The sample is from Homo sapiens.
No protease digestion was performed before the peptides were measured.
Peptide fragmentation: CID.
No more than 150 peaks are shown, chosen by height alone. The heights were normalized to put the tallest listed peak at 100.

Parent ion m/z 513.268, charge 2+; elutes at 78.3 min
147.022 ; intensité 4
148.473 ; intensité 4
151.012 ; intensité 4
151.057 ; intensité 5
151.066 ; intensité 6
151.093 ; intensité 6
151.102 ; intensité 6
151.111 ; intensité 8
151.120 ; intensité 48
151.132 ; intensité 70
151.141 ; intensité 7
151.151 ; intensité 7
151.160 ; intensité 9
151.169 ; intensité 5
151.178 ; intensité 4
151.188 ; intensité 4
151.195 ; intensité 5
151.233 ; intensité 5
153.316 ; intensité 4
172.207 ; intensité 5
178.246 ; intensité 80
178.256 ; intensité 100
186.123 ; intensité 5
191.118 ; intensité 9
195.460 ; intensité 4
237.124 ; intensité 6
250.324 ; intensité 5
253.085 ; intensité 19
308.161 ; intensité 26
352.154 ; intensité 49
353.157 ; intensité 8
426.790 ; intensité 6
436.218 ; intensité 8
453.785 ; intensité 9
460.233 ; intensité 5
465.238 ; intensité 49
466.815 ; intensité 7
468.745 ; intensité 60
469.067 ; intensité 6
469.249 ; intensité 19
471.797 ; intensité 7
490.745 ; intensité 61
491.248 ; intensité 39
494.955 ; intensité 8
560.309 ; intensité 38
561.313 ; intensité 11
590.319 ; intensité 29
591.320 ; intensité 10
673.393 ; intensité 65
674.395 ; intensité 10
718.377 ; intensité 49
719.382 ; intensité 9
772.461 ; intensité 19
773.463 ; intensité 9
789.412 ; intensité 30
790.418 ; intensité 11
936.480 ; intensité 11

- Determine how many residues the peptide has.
  A total of 9 residues.

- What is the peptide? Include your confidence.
  FLSELQAFA
Confidence in the match: confident, 99%

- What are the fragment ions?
  y2 +FA at 237.124 | y3 +A at 308.161 | y4 +Q at 436.218 | b5 at 590.319 | b6 +Q at 718.377 | b7 +A at 789.412 | b8 +F at 936.480 | b5 13C at 591.320 | b6 13C at 719.382 | b7 13C at 790.418